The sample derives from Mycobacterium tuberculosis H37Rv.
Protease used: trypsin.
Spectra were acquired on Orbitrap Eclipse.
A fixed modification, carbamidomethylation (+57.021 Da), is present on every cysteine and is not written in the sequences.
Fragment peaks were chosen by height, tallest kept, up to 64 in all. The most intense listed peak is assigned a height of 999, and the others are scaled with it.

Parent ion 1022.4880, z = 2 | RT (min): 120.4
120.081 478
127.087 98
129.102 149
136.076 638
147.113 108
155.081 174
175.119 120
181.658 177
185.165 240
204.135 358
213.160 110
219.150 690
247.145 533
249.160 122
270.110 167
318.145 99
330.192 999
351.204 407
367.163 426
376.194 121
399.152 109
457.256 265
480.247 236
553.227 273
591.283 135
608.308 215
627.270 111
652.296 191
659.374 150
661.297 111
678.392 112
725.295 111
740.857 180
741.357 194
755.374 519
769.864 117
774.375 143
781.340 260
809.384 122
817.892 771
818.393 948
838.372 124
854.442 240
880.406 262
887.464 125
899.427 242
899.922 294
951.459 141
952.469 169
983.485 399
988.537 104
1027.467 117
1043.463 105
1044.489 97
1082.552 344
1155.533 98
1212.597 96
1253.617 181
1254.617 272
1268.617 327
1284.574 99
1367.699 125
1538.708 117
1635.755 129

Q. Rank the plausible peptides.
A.
  FVYPGPDGEVEVFQEFGK (confidence 0.99)

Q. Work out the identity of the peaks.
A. 147.11 is y1; 204.14 is y2; 351.20 is y3; 480.25 is y4; 608.31 is y5; 755.37 is y6; 854.44 is y7; 983.49 is y8; 1082.55 is y9; 1268.62 is y11; 740.86 is y13²⁺; 817.89 is y15²⁺; 899.43 is y16²⁺; 247.15 is b2; 129.10 is y1-H2O; 591.28 is y5-NH3; 809.38 is y15-NH3²⁺; 219.15 is a2; 127.09 is PG-CO internal; 155.08 is PG internal; 270.11 is GPD internal; 318.15 is YPG internal; 367.16 is PGPD internal; 399.15 is PDGE internal; 553.23 is PGPDGE internal; 120.08 is imm F; 136.08 is imm Y; 741.36 is y13²⁺ M+1; 818.39 is y15²⁺ M+1; 899.92 is y16²⁺ M+1

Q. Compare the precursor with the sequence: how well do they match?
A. The m/z calculates to 1022.4886, so the error is -0.5 ppm.

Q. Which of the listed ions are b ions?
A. b2.